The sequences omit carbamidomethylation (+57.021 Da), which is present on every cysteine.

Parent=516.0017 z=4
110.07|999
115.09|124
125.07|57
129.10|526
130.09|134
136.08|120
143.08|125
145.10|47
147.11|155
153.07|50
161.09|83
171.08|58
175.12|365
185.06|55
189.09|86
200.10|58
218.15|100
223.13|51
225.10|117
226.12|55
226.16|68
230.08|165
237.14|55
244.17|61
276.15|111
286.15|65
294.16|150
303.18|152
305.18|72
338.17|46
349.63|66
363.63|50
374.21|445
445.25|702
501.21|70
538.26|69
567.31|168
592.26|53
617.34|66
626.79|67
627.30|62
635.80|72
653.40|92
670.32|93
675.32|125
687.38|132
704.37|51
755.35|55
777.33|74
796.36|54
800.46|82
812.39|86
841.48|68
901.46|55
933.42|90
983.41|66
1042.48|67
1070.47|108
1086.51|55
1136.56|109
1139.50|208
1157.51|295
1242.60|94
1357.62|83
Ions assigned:
| m/z | ion |
|---|---|
| 175.12 | y1 +R |
| 303.18 | y2 +Q |
| 374.21 | y3 +A |
| 445.25 | y4 +A |
| 223.13 | y4(2+) |
| 617.34 | y6 +TA |
| 704.37 | y7 +S |
| 294.16 | b3 +GVH |
| 796.36 | b8 |
| 933.42 | b9 +H |
| 1070.47 | b10 +H |
| 1157.51 | b11 +S |
| 635.80 | b12(2+) +I |
| 1357.62 | b13 +S |
| 286.15 | y2-17 |
| 276.15 | b3-18 |
| 1139.50 | b11-18 |
| 670.32 | b13-18(2+) |
| 129.10 | a2 |
| 1042.48 | a10 |
| 115.09 | AA-28 internal |
| 143.08 | AA internal |
| 161.09 | ST-28 internal |
| 171.08 | ST-18 internal |
| 189.09 | ST internal |
| 200.10 | AQ internal |
| 225.10 | HS internal |
| 237.14 | VH internal |
| 110.07 | imm H |
Putative IDs:
#1 GVHSNTEAHHSISSTAAAQR (99%)
Modified residues: none | Chemical formula: C83H133N31O31 | Theoretical neutral mass: 2059.9784 Da | Precursor mass error: -0.3 ppm | Share of listed intensity explained: 65% | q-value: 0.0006 | Measured neutral mass: 2059.978 Da

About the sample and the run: Species listed for the study: Spodoptera frugiperda and Trichoplusia ni. Conditions of this sample: strain: Sf21; material: cells; extract: tryptic peptides, high pH reversed-phase prefractionated; method: MaxQuant Andromeda peak list, HCD FTMS. The proteins were cleaved with trypsin. Peaks come from MaxQuant's processed lists, in which most multiply charged fragments are given as 1+.